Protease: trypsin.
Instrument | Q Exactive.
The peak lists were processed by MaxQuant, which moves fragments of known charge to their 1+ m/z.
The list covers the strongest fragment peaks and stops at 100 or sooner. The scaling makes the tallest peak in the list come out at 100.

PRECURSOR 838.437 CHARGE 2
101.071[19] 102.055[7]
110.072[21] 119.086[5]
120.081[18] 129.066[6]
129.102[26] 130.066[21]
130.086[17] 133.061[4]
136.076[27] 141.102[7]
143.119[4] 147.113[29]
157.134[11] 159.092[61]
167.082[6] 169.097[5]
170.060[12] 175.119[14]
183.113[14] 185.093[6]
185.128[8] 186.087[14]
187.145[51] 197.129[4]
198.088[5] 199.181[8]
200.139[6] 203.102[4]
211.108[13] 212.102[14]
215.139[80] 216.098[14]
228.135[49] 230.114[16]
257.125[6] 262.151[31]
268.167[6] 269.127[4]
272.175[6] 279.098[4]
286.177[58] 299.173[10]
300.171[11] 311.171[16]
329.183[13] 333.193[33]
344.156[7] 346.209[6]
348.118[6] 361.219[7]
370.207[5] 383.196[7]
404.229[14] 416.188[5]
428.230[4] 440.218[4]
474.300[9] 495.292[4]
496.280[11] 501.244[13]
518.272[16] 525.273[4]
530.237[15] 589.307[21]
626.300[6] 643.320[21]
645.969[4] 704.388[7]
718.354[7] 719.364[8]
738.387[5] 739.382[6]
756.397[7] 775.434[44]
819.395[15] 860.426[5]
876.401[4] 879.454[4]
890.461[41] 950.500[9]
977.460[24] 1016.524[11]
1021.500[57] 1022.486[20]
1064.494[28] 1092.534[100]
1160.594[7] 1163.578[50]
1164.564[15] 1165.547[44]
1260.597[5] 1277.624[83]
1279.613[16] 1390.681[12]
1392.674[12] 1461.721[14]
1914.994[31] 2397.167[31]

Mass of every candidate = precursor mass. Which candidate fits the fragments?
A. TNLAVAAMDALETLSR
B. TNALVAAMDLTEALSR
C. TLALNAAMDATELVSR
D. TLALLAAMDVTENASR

C. Matched b and y ions: 5 for A, 4 for B, 15 for C and 8 for D.

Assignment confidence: 0.99
What each peak is: {"y10+": 1092.534, "y12+": 1277.624, "b2+": 215.139, "b3+": 286.177, "y9+": 1021.500, "a2+": 187.145, "y11+": 1163.578, "y7+": 775.434, "y8+": 890.461, "y2+": 262.151, "y1+": 175.119, "y14+": 1461.721, "y13+": 1390.681, "b5-NH3+": 496.280, "int ALN": 299.173, "y4+": 474.300, "y6+": 704.388, "immonium E": 102.055, "y3+": 361.219, "int NAA": 257.125, "b3-H2O+": 268.167, "y12-NH3+": 1260.597, "int ALNA": 370.207, "b5-H2O+": 495.292, "b2-H2O+": 197.129}